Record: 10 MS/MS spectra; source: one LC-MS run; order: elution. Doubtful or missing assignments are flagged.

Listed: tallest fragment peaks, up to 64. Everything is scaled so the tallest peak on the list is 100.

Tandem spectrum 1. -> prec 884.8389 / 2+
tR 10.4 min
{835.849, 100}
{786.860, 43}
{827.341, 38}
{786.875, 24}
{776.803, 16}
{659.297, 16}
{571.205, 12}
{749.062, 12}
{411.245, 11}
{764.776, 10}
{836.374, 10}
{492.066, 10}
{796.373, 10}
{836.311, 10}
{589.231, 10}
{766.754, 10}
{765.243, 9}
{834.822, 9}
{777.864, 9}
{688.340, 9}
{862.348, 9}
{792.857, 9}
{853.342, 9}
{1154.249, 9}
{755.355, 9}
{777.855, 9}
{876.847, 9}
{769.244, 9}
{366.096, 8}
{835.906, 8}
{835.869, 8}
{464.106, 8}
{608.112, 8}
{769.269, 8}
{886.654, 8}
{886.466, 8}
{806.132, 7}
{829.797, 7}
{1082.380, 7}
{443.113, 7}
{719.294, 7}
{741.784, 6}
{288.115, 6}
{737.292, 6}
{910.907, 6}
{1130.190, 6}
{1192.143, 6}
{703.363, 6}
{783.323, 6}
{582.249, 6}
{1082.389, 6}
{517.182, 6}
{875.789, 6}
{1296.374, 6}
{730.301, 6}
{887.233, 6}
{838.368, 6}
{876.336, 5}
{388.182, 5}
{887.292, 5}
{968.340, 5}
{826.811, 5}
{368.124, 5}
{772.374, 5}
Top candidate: SEANDAVNS(+79.97)S(+79.97)TKEEK
Reliability: about even, 45%
Competing matches: SEANDAVNS(+79.97)ST(+79.97)KEEK [less likely, 35%]; SEANDAVNSS(+79.97)T(+79.97)KEEK [less likely, 10%]
Too few site-determining ions to place the modification firmly.
Interpreted peaks for the first candidate: parent-H3PO4++ at 835.85 | y13++ at 776.80 | b6-NH3 at 571.21 | y8 at 1082.38 | b3 at 288.12 | y6-H3PO4 at 703.36 | b8-H2O at 783.32 | b5 at 517.18 | parent-NH3++ at 876.34 | b9 at 968.34

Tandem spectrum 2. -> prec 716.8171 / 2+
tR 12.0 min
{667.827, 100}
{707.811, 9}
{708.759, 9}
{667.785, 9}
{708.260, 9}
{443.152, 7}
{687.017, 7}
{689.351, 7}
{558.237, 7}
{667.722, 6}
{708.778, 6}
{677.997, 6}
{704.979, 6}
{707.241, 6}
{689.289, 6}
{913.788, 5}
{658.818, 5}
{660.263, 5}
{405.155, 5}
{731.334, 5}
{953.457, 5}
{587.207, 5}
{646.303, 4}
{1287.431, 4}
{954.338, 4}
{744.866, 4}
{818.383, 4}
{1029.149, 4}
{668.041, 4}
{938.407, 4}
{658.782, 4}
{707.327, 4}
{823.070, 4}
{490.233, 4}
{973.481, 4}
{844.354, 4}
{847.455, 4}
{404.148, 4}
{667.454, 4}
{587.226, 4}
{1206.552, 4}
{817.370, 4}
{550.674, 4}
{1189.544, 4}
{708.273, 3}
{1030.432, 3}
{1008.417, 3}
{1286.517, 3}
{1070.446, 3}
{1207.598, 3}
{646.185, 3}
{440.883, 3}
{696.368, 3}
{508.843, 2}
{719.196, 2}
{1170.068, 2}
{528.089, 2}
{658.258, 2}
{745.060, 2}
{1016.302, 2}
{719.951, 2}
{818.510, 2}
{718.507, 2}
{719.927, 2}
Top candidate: KAESTESIGS(+79.97)SEK
Reliability: about even, 45%
Competing matches: KAESTESIGSS(+79.97)EK [about even, 45%]; KAESTES(+79.97)IGSSEK [less likely, 10%]
Too few site-determining ions to place the modification firmly.
Interpreted peaks for the first candidate: parent-H3PO4++ at 667.83 | parent-H2O++ at 707.81 | y7-H3PO4 at 689.35 | y5 at 587.21 | b6 at 646.30 | y8-H3PO4 at 818.38 | y12-H3PO4 at 1206.55 | b12 at 1286.52 | b10 at 1070.45

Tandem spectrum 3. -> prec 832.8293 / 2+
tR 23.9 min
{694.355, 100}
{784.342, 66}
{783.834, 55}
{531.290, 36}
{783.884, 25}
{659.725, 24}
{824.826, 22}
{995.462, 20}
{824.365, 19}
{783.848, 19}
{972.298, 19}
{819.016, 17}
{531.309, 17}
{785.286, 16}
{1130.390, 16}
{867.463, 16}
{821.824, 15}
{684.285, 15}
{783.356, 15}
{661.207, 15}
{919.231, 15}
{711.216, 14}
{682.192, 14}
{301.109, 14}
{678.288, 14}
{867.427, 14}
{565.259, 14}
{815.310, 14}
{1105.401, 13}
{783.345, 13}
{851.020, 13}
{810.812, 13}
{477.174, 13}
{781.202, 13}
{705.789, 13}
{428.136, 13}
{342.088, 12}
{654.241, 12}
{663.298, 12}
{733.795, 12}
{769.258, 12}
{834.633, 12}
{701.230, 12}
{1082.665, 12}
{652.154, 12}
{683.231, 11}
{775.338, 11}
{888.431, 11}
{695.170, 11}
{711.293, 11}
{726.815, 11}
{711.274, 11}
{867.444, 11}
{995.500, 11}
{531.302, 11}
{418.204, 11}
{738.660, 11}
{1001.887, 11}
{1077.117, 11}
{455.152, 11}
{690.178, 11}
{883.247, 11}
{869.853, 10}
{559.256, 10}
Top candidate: NEDSGS(+79.97)ETAYLENR
Reliability: about even, 45%
Competing matches: NEDS(+79.97)GSETAYLENR [about even, 45%]; NEDSGSET(+79.97)AYLENR [less likely, 10%]
Too few site-determining ions to place the modification firmly.
Interpreted peaks for the first candidate: y5 at 694.36 | parent-H3PO4++ 13C at 784.34 | parent-H3PO4++ at 783.83 | y4 at 531.29 | y8 at 995.46 | b7-H2O at 781.20 | b4-H2O at 428.14 | b3-NH3 at 342.09 | b7-H3PO4 at 701.23 | b6-H2O at 652.15 | y13-H3PO4++ at 726.82 | y12++ at 711.27 | y3 at 418.20 | b8-NH3 at 883.25

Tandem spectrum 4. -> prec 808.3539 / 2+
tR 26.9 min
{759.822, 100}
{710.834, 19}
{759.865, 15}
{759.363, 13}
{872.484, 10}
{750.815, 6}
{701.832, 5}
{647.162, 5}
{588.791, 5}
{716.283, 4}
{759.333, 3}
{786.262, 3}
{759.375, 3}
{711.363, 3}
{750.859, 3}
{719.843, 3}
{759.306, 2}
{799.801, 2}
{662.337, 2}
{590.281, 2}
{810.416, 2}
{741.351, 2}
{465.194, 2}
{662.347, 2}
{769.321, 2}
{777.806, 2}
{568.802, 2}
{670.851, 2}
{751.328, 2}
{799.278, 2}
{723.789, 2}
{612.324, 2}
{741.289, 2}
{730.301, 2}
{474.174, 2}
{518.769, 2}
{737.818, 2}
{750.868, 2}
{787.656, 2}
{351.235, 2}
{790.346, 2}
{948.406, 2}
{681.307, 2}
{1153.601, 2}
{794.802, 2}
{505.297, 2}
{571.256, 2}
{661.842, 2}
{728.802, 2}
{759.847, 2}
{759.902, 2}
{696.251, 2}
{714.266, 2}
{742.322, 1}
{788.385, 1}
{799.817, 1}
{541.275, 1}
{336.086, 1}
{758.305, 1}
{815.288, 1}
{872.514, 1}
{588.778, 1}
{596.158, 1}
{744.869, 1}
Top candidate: AISAHFDDS(+79.97)SASSLK
Reliability: less likely, 25%
Competing matches: AISAHFDDSS(+79.97)ASSLK [less likely, 25%]
Too few site-determining ions to place the modification firmly.
Interpreted peaks for the first candidate: parent-H3PO4++ at 759.36 | y13++ at 716.28 | y7 at 759.33 | y5 at 505.30

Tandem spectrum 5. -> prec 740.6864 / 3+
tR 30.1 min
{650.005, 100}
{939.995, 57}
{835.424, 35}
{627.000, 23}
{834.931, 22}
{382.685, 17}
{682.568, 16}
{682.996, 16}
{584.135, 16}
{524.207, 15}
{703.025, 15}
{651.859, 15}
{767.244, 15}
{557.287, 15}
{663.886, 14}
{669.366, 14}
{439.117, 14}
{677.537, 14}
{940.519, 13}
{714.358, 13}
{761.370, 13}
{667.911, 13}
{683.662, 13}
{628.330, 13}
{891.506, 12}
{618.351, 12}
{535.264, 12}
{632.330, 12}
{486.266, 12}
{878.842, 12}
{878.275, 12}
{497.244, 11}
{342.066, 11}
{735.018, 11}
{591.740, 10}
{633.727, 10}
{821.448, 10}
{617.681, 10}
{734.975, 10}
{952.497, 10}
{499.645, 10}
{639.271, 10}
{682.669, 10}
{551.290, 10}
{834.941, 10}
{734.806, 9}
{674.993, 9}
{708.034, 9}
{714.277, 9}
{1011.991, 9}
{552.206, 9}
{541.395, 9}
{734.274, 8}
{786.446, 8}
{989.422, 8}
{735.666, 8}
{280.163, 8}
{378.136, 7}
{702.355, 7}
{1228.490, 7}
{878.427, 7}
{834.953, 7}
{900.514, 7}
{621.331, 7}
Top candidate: S(+79.97)SSPLPTVQLHPQS(+79.97)PTAGKK
Reliability: less likely, 35%
Competing matches: SSS(+79.97)PLPTVQLHPQS(+79.97)PTAGKK [less likely, 30%]; SS(+79.97)SPLPTVQLHPQS(+79.97)PTAGKK [less likely, 5%]; S(+79.97)SSPLPTVQLHPQSPT(+79.97)AGKK [less likely, 5%]
Too few site-determining ions to place the modification firmly.
Interpreted peaks for the first candidate: y17++ at 940.00 | y17+++ at 627.00 | y15++ at 834.93 | b4 at 439.12 | b14-H3PO4++ at 761.37 | y9++ at 497.24 | b3 at 342.07 | parent-NH3+++ at 735.02 | b6-H3PO4 at 551.29 | parent-H3PO4+++ at 708.03 | b5 at 552.21 | y8-H2O at 878.43

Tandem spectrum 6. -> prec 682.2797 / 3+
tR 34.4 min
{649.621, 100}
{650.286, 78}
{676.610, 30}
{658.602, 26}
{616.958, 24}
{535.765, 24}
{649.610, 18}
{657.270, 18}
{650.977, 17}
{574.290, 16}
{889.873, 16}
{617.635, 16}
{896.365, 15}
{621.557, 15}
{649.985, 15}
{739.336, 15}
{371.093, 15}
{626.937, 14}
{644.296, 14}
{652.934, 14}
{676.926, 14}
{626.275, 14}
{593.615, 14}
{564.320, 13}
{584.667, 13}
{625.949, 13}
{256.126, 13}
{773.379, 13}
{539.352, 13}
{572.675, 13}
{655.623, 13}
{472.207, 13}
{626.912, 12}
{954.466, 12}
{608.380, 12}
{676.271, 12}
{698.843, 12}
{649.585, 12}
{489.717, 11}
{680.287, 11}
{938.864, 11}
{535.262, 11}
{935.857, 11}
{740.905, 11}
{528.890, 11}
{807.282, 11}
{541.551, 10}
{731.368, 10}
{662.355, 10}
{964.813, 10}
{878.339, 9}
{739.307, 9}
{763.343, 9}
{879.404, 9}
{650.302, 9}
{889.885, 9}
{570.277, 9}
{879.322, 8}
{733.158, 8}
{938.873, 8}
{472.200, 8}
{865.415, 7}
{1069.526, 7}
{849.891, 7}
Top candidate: APSDTGS(+79.97)LS(+79.97)PPWDQDRR
Reliability: less likely, 30%
Competing matches: APS(+79.97)DTGSLS(+79.97)PPWDQDRR [less likely, 20%]; APSDT(+79.97)GSLS(+79.97)PPWDQDRR [less likely, 15%]; APS(+79.97)DTGS(+79.97)LSPPWDQDRR [less likely, 10%]
Too few site-determining ions to place the modification firmly.
Interpreted peaks for the first candidate: parent-H3PO4+++ at 649.62 | parent-NH3+++ at 676.61 | y16+++ at 658.60 | y15-H3PO4++ at 889.87 | b3 at 256.13 | b5 at 472.21 | y7-H2O at 954.47 | parent-H2O+++ at 676.27 | y15++ at 938.86 | y8++ at 535.26 | b16++ at 935.86 | b9-H3PO4 at 878.34 | internal PPWDQD at 739.31 | y8 at 1069.53

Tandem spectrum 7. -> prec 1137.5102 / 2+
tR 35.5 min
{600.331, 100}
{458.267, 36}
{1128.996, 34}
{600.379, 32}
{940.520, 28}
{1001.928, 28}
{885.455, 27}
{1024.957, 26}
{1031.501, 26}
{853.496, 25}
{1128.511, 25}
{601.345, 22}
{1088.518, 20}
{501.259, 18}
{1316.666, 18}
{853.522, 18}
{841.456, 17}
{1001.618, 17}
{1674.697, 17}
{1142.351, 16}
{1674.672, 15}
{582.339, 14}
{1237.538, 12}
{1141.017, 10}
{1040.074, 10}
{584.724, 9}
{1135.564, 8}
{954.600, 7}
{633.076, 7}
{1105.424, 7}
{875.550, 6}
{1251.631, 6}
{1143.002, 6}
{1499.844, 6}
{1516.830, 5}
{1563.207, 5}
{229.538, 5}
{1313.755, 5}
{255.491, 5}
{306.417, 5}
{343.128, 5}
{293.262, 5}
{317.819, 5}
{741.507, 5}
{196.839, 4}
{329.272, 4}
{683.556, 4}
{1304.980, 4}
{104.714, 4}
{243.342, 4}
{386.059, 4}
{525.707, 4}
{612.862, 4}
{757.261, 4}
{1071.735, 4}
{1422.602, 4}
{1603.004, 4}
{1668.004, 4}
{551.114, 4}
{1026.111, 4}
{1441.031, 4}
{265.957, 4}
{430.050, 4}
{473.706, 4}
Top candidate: GAASTLVPGVSETSAS(+79.97)PGS(+79.97)PSVR
Reliability: less likely, 20%
Competing matches: GAASTLVPGVSETS(+79.97)ASPGS(+79.97)PSVR [less likely, 10%]; GAASTLVPGVSETS(+79.97)AS(+79.97)PGSPSVR [less likely, 5%]; GAASTLVPGVS(+79.97)ETSASPGS(+79.97)PSVR [less likely, 5%]
Too few site-determining ions to place the modification firmly.
Interpreted peaks for the first candidate: b7 at 600.33 | y4 at 458.27 | parent-NH3++ at 1129.00 | b11 at 940.52 | parent-H2O++ at 1128.51 | parent-H3PO4++ at 1088.52 | b6 at 501.26 | y16 at 1674.67 | y14-H3PO4 at 1422.60

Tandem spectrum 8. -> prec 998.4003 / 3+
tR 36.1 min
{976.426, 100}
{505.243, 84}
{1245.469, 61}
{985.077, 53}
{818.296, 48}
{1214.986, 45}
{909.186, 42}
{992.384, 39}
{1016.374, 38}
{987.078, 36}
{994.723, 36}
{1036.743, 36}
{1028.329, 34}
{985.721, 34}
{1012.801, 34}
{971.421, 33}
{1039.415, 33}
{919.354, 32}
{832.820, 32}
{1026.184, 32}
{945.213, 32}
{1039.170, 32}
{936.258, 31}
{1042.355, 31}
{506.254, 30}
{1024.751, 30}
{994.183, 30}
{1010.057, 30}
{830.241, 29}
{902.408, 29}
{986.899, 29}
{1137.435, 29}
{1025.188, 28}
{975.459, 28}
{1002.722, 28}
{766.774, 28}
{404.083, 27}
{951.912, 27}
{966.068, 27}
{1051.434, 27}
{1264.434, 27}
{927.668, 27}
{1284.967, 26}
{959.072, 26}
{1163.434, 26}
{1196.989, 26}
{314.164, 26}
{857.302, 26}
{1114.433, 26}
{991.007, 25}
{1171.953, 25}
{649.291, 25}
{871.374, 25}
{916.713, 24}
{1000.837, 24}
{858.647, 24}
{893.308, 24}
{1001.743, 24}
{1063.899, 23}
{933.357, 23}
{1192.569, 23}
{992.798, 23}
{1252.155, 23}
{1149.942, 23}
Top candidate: KC(+57.02)EESDSES(+79.97)PATFSTEEPSFYPC(+57.02)TK
Reliability: less likely, 30%
Competing matches: KC(+57.02)EESDSESPATFST(+79.97)EEPSFYPC(+57.02)TK [less likely, 5%]; KC(+57.02)EES(+79.97)DSESPATFSTEEPSFYPC(+57.02)TK [less likely, 5%]; KC(+57.02)EESDS(+79.97)ESPATFSTEEPSFYPC(+57.02)TK [less likely, 5%]
Too few site-determining ions to place the modification firmly.
Interpreted peaks for the first candidate: y4 at 505.24 | b14++ at 818.30 | y21-H2O++ at 1214.99 | parent-H2O+++ at 992.38 | y7 at 902.41 | b22-NH3++ at 1284.97 | b20++ at 1163.43 | y20-NH3++ at 1171.95

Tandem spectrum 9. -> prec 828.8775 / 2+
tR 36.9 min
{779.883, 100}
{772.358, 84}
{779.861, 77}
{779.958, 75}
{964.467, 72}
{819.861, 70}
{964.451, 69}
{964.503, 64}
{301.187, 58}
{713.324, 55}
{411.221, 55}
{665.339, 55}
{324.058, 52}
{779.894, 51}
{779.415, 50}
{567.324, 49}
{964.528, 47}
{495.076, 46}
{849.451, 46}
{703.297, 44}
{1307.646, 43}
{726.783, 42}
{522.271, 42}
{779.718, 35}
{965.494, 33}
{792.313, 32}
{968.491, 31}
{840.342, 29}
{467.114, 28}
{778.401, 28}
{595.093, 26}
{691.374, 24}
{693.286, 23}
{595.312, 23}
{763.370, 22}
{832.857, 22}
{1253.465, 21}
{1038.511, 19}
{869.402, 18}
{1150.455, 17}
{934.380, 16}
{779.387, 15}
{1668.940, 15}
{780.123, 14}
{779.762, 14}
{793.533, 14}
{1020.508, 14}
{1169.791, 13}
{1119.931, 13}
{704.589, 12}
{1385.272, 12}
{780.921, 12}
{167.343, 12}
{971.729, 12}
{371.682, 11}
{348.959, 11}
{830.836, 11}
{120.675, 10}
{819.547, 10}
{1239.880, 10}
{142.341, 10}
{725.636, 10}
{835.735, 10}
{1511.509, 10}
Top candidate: S(+79.97)PSDLLDASAVSATSR
Reliability: highly likely, 90%
PTMs: phosphorylation on S1
Cleavages seen: 5 of 15
Interpreted peaks: y10 at 964.47 | parent-H2O++ at 819.86 | parent-H3PO4++ at 779.89 | y9 at 849.45 | b4 at 467.11 | y8 at 778.40 | y7 at 691.37 | b6 at 693.29 | b6-H3PO4 at 595.31 | b11-H3PO4 at 1038.51

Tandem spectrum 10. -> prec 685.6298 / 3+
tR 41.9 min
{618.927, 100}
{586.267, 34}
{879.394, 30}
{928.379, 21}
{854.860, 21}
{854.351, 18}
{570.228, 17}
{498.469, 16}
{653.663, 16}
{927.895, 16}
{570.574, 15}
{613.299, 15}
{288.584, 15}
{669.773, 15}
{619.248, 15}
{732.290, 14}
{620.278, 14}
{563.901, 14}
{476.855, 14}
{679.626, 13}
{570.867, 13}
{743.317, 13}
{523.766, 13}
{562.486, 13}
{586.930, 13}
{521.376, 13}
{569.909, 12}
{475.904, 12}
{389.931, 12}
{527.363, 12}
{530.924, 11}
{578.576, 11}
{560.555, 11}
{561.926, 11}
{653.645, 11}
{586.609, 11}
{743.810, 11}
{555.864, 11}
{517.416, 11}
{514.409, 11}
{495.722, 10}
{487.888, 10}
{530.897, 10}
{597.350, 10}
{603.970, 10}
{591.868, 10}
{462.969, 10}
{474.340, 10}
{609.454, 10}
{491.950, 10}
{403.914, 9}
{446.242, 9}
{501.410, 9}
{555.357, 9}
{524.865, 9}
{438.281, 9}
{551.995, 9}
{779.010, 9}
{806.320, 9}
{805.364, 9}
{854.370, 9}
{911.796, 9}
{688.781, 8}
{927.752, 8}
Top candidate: TVFPFSYQES(+79.97)PPRS(+79.97)PR
Reliability: about even, 60%
Competing matches: TVFPFSY(+79.97)QESPPRS(+79.97)PR [less likely, 10%]; TVFPFSY(+79.97)QES(+79.97)PPRSPR [less likely, 10%]
Too few site-determining ions to place the modification firmly.
Interpreted peaks for the first candidate: y14+++ at 618.93 | y13++ 13C at 854.86 | y13++ at 854.35 | y14++ at 927.90 | y11++ at 732.29 | parent-H2O+++ at 679.63 | y13-H3PO4++ at 805.36 | y10++ at 688.78

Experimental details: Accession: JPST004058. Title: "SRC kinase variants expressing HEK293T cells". Sample origin: Homo sapiens. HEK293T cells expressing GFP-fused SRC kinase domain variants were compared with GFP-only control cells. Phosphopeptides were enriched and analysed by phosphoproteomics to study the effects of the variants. Experimental condition: strain: HEK293T; material: cell lysate; extract: TiO2 phosphopeptide enrichment; genotype: GFP only (control). Protein digestion was performed with trypsin.